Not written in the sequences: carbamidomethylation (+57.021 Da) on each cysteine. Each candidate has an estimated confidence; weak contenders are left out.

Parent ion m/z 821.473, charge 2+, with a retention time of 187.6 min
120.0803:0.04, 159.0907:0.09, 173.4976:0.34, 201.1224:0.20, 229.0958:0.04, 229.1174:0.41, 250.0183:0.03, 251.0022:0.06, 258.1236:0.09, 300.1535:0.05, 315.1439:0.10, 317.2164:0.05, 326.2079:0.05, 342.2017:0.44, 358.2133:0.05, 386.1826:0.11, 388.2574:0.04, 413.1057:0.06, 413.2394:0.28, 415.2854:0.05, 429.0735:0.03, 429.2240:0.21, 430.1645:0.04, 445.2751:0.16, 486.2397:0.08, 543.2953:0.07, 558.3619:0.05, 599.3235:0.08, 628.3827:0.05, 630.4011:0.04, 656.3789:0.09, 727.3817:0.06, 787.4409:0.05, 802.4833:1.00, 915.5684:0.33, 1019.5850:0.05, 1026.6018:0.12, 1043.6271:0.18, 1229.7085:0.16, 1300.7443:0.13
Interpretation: DLIAWQIPFLGAGIK [99%]
Mods: none | Elemental formula: C80H124N18O19 | Calculated monoisotopic mass: 1640.9290 Da | Cleavages seen: 10 of 14 | From protein: Dedicator of cytokinesis protein 2 (Dock2, Q8C3J5) | Location: 1570-1584 | Order not shown by the fragments: D1-L2, P8-F9, G13-K15
Marked peaks:
120.08,immonium F
159.09,immonium W
201.12,a2
229.12,b2
258.12,int(AW)
315.14,int(WQ)
317.22,y3
342.20,b3
358.21,int(IPF)
386.18,int(AWQ)
388.26,y4
413.24,b4
445.28,y5
543.30,int(PFLGAG)
558.36,y6
599.32,b5
727.38,b6
802.48,y8
915.57,y9
1026.60,y10-17
1043.63,y10
1229.71,y11
1300.74,y12

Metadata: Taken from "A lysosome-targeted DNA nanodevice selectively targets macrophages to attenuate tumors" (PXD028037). The sample derives from Mus musculus. Enzymatic digestion was performed using trypsin. Data were collected with HCD fragmentation on Orbitrap Fusion Lumos.